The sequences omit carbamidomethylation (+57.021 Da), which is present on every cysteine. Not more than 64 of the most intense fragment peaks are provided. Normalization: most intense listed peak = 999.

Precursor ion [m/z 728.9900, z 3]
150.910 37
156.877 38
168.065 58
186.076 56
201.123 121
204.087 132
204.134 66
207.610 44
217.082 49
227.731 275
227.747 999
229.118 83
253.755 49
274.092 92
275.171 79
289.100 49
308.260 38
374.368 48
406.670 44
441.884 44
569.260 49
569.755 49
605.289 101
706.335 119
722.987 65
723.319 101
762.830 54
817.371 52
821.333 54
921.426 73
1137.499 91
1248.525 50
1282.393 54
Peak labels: 201.123 is a2, 706.335 is y7, 605.289 is y6, 723.319 is precursor-NH3³⁺, 1137.499 is y11, 229.118 is b2, 275.171 is y3, 921.426 is y9, 204.134 is y2, 722.987 is precursor-H2O³⁺, 762.830 is y14²⁺, 821.333 is b7, 817.371 is y8-NH3, 1248.525 is y12-NH3
Leading candidate: VETTTECVQTDSQTDSQAGK
Confidence: 0.90
Modifications: only the fixed ones
Calculated mass: 2183.9488 Da
Mass error: -0.3 ppm
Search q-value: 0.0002
Residues whose order the peaks leave open: V1-E2, T3-E6, V8-Q9, T10-D11, S12-Q13, D15-Q17, G19-K20

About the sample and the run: Protein digestion was performed with trypsin. The peptide ions were fragmented by HCD.